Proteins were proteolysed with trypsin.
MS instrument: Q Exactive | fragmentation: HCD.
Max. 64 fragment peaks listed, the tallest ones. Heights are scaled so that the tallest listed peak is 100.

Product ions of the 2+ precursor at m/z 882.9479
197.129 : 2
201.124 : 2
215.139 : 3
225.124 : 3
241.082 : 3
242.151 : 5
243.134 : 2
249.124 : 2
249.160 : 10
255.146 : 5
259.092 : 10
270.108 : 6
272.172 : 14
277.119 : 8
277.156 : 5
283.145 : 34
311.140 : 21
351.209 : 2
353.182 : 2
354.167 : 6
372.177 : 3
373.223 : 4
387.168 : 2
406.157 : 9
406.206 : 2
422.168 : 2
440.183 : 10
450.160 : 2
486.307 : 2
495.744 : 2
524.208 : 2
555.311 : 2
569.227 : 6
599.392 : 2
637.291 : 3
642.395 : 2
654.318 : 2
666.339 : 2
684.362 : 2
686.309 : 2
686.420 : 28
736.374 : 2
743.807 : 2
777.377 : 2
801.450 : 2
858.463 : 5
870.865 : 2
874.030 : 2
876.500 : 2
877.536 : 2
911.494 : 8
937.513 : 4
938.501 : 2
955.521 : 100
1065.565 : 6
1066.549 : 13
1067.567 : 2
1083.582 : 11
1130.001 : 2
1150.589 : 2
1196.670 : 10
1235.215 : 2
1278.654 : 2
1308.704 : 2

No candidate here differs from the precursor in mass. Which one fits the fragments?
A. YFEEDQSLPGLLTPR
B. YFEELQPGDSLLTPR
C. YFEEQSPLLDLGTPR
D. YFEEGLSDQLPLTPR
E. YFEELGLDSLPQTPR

Answer: B

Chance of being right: 0.99
Annotation:
mz,ion
272.172,y2
373.223,y3
486.307,y4
599.392,y5
686.420,y6
801.450,y7
858.463,y8
955.521,y9
1083.582,y10
1196.670,y11
311.140,b2
440.183,b3
569.227,b4
255.146,y2-NH3
937.513,y9-H2O
938.501,y9-NH3
1065.565,y10-H2O
1066.549,y10-NH3
422.168,b3-H2O
283.145,a2
197.129,internal LT-H2O
201.124,internal SL
215.139,internal LT
225.124,internal EL-H2O
241.082,internal EE-H2O
242.151,internal LQ
243.134,internal EL
249.124,internal FE-CO
259.092,internal EE
270.108,internal PGD
277.119,internal FE
354.167,internal EEL-H2O
372.177,internal EEL